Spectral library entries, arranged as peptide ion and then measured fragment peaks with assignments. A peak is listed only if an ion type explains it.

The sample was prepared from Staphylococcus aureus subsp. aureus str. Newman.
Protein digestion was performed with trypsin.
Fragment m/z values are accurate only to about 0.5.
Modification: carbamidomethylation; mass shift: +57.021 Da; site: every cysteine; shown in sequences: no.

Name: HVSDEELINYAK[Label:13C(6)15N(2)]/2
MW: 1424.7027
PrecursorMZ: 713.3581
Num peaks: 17
237.1 144 b2
486.3 58 y4-17
503.3 70 y4
568.4 51 b5
616.4 90 y5
704.4 654 parent-18^2
810.4 115 b7
858.5 56 y7
923.6 128 b8
987.6 96 y8
1037.6 92 b9
1102.6 81 y9
1189.7 999 y10
1190.7 81 y10 iso1
1200.8 49 b10
1271.7 104 b11 or y11-17
1288.7 179 y11
Probability correct: 99%

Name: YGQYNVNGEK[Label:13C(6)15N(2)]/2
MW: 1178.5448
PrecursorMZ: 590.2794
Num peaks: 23
221.1 63 b2
341.2 109 y3
349.1 209 b3
438.3 51 y4-17
455.3 345 y4
480.2 247 y8^2
484.3 82 a4
512.3 131 b4
554.4 188 y5
581.1 684 parent-18^2
609.3 68 b5-17
651.5 40 y6-17
668.4 523 y6
708.4 105 b6-17
725.3 94 b6
822.4 50 b7-17
831.5 999 y7
839.5 68 b7
942.5 58 y8-17
959.5 143 y8
999.5 47 y9-17
1016.6 210 y9
1025.5 48 b9
Probability correct: 99%

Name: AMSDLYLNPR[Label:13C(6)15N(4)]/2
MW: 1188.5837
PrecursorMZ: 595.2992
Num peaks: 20
282.2 280 y2
396.2 576 y3
485.4 68 y8-18^2
490.3 68 a5
500.3 80 b5-18
509.4 515 y4
518.2 295 b5
586.2 999 parent-18^2
663.3 120 b6-18
672.4 763 y5
681.3 221 b6
776.4 115 b7-18
785.5 218 y6
794.4 461 b7
883.5 159 y7-17
884.5 56 y7-17 iso1
891.4 107 b8-17
900.6 126 y7
908.4 269 b8
987.6 606 y8
Probability correct: 99%

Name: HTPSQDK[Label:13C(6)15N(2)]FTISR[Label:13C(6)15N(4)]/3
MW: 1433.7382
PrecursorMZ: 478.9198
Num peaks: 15
239.1 127 b2
308.2 21 a3
385.3 185 y3
392.7 34 b7-18^2
486.3 254 y4
533.3 60 b5-18
590.0 112 y10-18^2
598.9 999 y10^2
633.4 369 y5
648.3 153 b6-18
649.4 336 y11^2
666.3 90 b6
769.5 23 y6
784.4 89 b7-18
802.5 30 b7
Probability correct: 99%

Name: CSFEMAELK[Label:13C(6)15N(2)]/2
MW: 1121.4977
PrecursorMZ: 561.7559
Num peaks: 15
248.0 63 b2
268.2 71 y2
377.1 77 b3-18
379.3 27 y3-18
395.2 56 b3
397.3 37 y3
468.4 126 y4
524.2 63 b4
552.8 999 parent-18^2
599.4 153 y5
728.4 235 y6
837.3 26 b7-18
855.4 78 b7
875.5 428 y7
962.6 62 y8
Probability correct: 99%